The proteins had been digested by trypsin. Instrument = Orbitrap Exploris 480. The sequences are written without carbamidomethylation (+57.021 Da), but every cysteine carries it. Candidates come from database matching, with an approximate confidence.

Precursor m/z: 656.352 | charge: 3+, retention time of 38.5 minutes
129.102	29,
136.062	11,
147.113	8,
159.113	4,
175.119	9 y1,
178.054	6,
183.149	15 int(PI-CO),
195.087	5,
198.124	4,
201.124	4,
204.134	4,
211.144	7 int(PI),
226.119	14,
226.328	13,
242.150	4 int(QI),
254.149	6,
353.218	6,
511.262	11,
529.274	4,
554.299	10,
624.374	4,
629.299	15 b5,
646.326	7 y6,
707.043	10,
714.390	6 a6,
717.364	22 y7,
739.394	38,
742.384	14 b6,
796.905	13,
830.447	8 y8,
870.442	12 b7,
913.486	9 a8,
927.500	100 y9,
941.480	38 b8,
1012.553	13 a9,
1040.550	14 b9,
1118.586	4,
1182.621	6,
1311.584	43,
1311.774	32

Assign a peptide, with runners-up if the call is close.
SRQEQIQAVPIANSQAAR
Confidence: 0.99

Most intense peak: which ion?
m/z 927.500 is y9: the last 9 residues (PIANSQAAR), charge 1+.